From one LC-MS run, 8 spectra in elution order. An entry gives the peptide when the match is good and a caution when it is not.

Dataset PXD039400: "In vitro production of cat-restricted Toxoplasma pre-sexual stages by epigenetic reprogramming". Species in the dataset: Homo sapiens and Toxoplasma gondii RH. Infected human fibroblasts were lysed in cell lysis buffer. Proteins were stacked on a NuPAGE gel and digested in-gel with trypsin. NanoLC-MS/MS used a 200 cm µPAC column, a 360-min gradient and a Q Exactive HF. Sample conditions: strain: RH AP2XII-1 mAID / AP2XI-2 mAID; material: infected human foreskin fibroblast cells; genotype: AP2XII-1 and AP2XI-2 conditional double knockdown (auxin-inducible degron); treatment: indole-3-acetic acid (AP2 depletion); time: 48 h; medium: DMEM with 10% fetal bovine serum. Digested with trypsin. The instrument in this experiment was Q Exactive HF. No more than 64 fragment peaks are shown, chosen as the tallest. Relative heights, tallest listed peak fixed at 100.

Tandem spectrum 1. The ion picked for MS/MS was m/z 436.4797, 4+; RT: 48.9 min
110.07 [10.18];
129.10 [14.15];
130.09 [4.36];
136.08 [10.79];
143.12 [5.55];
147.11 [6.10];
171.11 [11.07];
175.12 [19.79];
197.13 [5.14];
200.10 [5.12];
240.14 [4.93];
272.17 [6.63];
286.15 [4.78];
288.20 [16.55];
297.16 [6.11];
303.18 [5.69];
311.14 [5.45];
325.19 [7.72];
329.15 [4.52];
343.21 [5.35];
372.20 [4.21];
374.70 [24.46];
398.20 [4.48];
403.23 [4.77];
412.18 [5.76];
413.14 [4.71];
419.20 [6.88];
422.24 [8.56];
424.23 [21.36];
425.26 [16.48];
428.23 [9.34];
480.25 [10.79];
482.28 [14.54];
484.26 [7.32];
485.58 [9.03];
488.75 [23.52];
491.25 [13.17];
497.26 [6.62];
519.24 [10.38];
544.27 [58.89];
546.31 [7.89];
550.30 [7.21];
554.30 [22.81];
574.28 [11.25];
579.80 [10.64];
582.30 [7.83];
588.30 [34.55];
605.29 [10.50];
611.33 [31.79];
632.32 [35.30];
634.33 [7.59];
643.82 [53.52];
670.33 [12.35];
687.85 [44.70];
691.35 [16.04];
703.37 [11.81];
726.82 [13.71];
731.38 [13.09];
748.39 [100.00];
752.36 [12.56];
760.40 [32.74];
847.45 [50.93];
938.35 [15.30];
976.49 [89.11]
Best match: VATPAQAQEVHEH(cam)IR - uncertain, 40%; else VATPAQAQEVH(cam)EHIR - outside chance, 35%
Too few site-determining ions to place the modification firmly.
Measured neutral mass: 1741.890 Da
Assigned peaks under the best match:
175.12 y1+
288.20 y2+
482.28 y3+
611.33 y4+
748.39 y5+
374.70 y5++
847.45 y6+
424.23 y6++
976.49 y7+
488.75 y7++
588.30 y9++
687.85 y11++
491.25 y12+++
171.11 b2+
297.16 y4-H2O++
544.27 y8-NH3++
643.82 y10-NH3++
422.24 b5-H2O+
550.30 b6-H2O+
143.12 a2+
200.10 int(AQ)
311.14 int(AQE-H2O)
329.15 int(AQE)
398.20 int(TPAQ)
574.28 int(HEH(cam)I)
110.07 Imm-H

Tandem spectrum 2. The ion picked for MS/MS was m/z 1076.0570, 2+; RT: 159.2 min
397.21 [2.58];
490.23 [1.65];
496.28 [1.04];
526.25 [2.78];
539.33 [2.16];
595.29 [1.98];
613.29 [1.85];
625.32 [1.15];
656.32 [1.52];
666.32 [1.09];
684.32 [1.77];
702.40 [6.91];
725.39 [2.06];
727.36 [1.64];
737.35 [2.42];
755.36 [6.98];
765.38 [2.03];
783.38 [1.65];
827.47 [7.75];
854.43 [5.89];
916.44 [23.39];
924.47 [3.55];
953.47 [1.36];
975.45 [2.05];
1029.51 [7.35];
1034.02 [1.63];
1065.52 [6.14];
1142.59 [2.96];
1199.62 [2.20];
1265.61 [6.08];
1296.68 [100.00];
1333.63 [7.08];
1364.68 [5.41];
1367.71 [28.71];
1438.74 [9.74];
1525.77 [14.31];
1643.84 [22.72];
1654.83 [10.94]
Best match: VPLGEESAAPGLLPLSEGEER at M+1 - secure, 99%
Bond coverage: 10 of 20 | Protein match: ARID/BRIGHT DNA binding domain-containing protein (TGRH88_060600, A0A7J6JVP5) | Location: 1884-1904 | Measured neutral mass: 2150.099 Da (M+1 peak)
Assigned peaks:
490.23 y4+
916.44 y8+
1029.51 y9+
1142.59 y10+
1199.62 y11+
1296.68 y12+
1367.71 y13+
1438.74 y14+
1525.77 y15+
1654.83 y16+
496.28 b5+
625.32 b6+
783.38 b8+
854.43 b9+
765.38 b8-H2O+
397.21 int(PLGE)
526.25 int(PLGEE)

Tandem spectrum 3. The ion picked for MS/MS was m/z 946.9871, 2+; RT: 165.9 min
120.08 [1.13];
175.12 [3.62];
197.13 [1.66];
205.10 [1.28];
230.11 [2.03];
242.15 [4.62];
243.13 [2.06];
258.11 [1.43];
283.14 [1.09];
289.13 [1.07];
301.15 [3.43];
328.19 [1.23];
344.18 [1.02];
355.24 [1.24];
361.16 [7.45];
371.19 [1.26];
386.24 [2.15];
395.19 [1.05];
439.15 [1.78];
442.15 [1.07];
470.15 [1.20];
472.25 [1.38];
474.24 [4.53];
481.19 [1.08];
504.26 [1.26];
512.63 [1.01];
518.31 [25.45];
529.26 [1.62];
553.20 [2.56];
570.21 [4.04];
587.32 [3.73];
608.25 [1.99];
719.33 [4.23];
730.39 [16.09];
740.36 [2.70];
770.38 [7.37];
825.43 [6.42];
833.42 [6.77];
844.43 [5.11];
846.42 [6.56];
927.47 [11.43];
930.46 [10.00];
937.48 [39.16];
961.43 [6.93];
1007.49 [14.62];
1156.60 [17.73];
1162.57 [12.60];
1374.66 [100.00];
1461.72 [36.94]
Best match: SGVGISSMGVMRPDLVMR at M+1 - probable, 90%
Bond coverage: 4 of 17 | Measured neutral mass: 1891.960 Da (M+1 peak)
Assigned peaks:
175.12 y1+
518.31 y4+
730.39 y6+
301.15 b4+
1162.57 b12+
1374.66 b14+
289.13 y2-NH3+
1156.60 y10-NH3+
1461.72 y13-NH3+
937.48 precursor-H2O++
328.19 int(DLV)

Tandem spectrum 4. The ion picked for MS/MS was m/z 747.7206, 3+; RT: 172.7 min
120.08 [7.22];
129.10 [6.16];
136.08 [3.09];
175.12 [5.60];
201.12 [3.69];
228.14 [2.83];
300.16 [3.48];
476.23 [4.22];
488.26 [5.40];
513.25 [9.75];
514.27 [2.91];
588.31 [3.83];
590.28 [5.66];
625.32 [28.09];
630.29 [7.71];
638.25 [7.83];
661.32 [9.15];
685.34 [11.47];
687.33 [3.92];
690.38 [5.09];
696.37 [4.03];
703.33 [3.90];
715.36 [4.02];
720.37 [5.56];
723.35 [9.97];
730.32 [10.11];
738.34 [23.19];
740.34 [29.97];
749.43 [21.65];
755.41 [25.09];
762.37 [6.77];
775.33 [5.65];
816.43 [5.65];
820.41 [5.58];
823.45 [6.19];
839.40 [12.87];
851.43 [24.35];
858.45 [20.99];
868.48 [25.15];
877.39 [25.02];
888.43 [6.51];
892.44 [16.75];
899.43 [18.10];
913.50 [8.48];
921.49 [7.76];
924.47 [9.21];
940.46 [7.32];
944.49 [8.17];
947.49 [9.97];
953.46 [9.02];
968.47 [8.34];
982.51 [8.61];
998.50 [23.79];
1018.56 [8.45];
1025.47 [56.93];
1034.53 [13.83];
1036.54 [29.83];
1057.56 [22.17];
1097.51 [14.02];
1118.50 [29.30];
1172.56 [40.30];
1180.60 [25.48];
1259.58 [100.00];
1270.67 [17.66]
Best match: KNNVALDLISFGEVDHNAQR at M+1 - secure, 99%
Bond coverage: 11 of 19 | Protein match: 26S proteasome non-ATPase regulatory subunit 4,putative (BN1205_064440, B9PM09) | Location: 134-153 | Measured neutral mass: 2240.140 Da (M+1 peak)
Assigned peaks:
175.12 y1+
488.26 y4+
625.32 y5+
740.34 y6+
839.40 y7+
968.47 y8+
1025.47 y9+
513.25 y9++
1172.56 y10+
1259.58 y11+
630.29 y11++
755.41 b7+
868.48 b8+
300.16 int(ALD)
120.08 Imm-F

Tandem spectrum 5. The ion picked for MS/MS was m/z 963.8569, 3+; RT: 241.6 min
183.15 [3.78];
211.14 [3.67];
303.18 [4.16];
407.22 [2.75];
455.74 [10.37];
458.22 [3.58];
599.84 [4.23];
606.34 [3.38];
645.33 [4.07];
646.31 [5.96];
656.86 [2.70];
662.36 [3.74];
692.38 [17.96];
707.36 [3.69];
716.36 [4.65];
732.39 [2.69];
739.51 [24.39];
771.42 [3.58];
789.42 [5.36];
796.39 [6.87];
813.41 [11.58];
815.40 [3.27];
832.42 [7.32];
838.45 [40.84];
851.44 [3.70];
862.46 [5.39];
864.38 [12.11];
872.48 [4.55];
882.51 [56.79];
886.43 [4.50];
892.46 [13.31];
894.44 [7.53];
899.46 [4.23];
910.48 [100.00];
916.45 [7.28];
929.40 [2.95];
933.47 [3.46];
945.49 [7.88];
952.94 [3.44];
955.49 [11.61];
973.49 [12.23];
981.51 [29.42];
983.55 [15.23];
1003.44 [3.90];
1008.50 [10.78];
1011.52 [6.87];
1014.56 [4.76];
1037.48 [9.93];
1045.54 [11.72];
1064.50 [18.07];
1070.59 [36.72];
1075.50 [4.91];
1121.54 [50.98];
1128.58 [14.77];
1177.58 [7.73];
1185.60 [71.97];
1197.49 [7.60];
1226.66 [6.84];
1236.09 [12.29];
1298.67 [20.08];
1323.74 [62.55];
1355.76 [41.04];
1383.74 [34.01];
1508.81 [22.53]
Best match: IAWIASQQFPAPPSAPGVSTPASPLELR at M+1 - uncertain, 55%; else IAWIASQ(deam)QFPAPPSAPGVSTPASPLELR - outside chance, 15%; else IAWIASQQ(deam)FPAPPSAPGVSTPASPLELR - outside chance, 5%
The extra dalton could be deamidation or an isotope peak.
Measured neutral mass: 2888.549 Da (M+1 peak)
Assigned peaks under the best match:
882.51 y8+
983.55 y9+
1070.59 y10+
1226.66 y12+
1323.74 y13+
662.36 y13++
838.45 y17++
1045.54 b9+
732.39 y15-H2O++

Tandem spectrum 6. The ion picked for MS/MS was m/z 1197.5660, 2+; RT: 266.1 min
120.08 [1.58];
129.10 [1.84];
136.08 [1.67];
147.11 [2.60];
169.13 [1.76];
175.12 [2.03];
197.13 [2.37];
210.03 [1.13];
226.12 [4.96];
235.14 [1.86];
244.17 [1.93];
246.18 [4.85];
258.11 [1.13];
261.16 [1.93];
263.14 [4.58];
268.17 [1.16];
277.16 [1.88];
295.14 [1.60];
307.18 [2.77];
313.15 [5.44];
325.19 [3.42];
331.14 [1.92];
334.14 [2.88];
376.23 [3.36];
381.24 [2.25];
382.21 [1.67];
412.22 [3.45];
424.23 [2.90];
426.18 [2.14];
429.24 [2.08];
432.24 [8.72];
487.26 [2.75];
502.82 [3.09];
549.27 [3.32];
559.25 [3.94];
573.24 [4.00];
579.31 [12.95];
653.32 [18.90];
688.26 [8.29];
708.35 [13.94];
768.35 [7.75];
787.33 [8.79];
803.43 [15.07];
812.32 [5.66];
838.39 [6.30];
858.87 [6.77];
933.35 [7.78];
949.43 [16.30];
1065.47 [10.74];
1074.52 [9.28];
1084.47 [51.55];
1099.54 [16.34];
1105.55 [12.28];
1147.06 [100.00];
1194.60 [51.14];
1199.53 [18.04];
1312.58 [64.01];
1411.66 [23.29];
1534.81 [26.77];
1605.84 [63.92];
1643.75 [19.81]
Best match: VYLFLDC(cam)AVLDGC(cam)VDESYVR at M+1 - probable, 85%
Bond coverage: 8 of 19 | Protein match: MA3 domain protein (BN1205_033930, B6KN78) | Location: 178-197 | Measured neutral mass: 2393.117 Da (M+1 peak)
Assigned peaks:
175.12 y1+
653.32 y5+
768.35 y6+
1084.47 y9+
1312.58 y11+
1411.66 y12+
263.14 b2+
376.23 b3+
235.14 a2+
331.14 int(C(cam)AV)
120.08 Imm-F
136.08 Imm-Y

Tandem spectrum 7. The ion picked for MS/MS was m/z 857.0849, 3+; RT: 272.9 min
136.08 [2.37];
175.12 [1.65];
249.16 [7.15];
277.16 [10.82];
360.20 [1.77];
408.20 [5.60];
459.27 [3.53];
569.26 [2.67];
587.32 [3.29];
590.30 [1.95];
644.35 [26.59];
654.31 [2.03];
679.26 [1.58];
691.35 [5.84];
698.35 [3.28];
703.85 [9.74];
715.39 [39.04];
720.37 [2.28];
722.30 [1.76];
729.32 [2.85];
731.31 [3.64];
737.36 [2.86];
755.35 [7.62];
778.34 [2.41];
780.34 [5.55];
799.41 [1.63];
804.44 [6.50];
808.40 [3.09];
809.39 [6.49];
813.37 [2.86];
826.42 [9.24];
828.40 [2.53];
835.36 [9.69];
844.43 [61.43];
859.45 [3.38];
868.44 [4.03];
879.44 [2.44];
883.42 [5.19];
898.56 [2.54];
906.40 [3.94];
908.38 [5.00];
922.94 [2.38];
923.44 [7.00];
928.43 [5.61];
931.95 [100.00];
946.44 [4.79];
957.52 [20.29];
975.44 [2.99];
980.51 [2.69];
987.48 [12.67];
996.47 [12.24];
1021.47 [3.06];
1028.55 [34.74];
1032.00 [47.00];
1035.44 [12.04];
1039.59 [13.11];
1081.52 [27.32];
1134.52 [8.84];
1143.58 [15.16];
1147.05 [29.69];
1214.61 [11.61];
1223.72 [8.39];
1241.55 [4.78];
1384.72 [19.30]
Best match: LYMVAEPFPDGLADAIEAGQVNAR with a sodium ion in place of a proton (+21.982 Da); the site is not settled - probable, 90%
Protein match: Elongation factor 2, putative (BN1205_043820, B6KID3) | Location: 576-599 | Measured neutral mass: 2568.233 Da
Assigned peaks:
175.12 y1+
360.20 y3+
459.27 y4+
587.32 y5+
644.35 y6+
715.39 y7+
844.43 y8+
957.52 y9+
1028.55 y10+
1143.58 y11+
1214.61 y12+
1384.72 y14+
883.42 y17++
931.95 y18++
996.47 y19++
1032.00 y20++
1081.52 y21++
1147.05 y22++
277.16 b2+
408.20 b3+
826.42 y8-H2O+
922.94 y18-H2O++
923.44 y18-NH3++
987.48 y19-H2O++
249.16 a2+
136.08 Imm-Y

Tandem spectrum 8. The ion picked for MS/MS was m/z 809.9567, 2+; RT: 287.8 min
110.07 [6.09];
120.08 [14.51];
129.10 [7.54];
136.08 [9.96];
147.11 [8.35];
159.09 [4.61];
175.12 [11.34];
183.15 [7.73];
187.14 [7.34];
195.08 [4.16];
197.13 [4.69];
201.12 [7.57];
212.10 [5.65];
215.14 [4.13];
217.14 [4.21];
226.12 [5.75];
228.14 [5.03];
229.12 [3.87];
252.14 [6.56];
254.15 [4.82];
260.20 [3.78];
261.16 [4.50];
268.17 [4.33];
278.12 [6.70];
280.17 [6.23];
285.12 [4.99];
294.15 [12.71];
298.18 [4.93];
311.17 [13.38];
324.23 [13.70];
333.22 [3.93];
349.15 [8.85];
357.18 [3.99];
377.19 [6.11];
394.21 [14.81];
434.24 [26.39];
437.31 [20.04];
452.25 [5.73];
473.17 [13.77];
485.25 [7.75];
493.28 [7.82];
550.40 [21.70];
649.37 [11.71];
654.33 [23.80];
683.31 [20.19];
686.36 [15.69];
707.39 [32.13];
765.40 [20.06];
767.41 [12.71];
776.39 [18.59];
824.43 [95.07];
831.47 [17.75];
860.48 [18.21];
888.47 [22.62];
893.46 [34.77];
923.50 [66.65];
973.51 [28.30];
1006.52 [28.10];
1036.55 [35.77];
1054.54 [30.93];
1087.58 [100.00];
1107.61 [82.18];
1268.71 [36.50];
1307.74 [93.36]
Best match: NPVTVALVGLGYWTK at M+1 - secure, 99%
Bond coverage: 9 of 14 | Protein match: TPR domain-containing protein (BN1205_015880, B9Q5A1) | Location: 626-640 | Measured neutral mass: 1617.899 Da (M+1 peak)
Assigned peaks:
147.11 y1+
434.24 y3+
654.33 y5+
767.41 y6+
824.43 y7+
923.50 y8+
1107.61 y10+
1307.74 y12+
212.10 b2+
311.17 b3+
129.10 y1-H2O+
195.08 b2-NH3+
294.15 b3-NH3+
394.21 b4-H2O+
493.28 b5-H2O+
197.13 int(PV)
201.12 int(VT)
228.14 int(GLG)
280.17 int(PVT-H2O)
298.18 int(PVT)
136.08 Imm-Y
159.09 Imm-W